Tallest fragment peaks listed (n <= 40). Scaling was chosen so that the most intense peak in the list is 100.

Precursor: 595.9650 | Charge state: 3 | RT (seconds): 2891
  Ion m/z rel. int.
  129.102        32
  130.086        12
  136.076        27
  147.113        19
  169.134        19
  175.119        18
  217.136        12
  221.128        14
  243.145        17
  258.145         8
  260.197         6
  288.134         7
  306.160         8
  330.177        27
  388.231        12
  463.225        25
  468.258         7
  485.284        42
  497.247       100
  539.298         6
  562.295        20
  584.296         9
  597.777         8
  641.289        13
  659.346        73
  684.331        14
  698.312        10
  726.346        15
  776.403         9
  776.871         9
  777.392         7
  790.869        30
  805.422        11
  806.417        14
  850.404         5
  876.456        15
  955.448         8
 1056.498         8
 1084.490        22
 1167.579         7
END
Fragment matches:
  147.113 y1 +K
  805.422 y6
  876.456 y7 +A
  1167.579 y9 +YQ
  584.296 y9++
  684.331 y11++ +AE
  129.102 y1-H2O
  130.086 y1-NH3
  258.145 y2-NH3
  136.076 imm. Y
Interpretation: LGTFAEYQASWKEQK 0.90
Chemical formula: C82H120N20O25
Mass error: -0.1 ppm
Intensity explained: 21%
Source protein: Protein Shroom2 (Shroom2, A2ALU4)
Residues: 908-922
Precursor neutral mass: 1784.873 Da

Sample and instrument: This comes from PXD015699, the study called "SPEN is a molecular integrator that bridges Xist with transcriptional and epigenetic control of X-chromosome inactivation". The sample was prepared from Mus musculus. The sample: material: nuclear extract; extract: GFP-trap immunoprecipitate. Digest: trypsin. Measured on Q Exactive HF-X (HCD).